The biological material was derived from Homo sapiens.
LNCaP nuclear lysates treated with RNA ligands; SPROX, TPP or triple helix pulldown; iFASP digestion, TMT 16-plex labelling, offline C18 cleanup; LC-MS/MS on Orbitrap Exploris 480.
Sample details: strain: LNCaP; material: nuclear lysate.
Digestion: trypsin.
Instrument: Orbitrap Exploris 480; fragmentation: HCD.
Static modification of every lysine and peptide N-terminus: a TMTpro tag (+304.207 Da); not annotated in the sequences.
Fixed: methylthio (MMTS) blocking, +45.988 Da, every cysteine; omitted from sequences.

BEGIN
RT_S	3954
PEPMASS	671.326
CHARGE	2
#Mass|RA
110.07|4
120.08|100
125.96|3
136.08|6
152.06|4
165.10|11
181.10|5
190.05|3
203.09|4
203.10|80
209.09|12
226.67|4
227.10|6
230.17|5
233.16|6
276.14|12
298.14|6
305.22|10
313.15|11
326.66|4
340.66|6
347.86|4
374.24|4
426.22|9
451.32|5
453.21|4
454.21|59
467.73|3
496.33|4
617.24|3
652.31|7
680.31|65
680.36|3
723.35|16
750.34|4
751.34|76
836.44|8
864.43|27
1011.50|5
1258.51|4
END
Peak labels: 203.10 (y2 +PS) | 454.21 (b1 +C) | 680.31 (b3 +PE) | 751.34 (b4 +A) | 864.43 (b5 +L) | 1011.50 (b6 +F) | 313.15 (y3-H2O) | 426.22 (a1) | 652.31 (a3) | 723.35 (a4) | 836.44 (a5) | 209.09 (int PE-H2O) | 227.10 (int PE) | 276.14 (int FQ) | 298.14 (int PEA) | 120.08 (F immonium) | 305.22 (whole tag)
Match: CPEALFQPS
Certainty: likely, 75%
Also possible: CPEAIFQPS [unlikely, 25%]
The I/L forms fit the peaks equally well.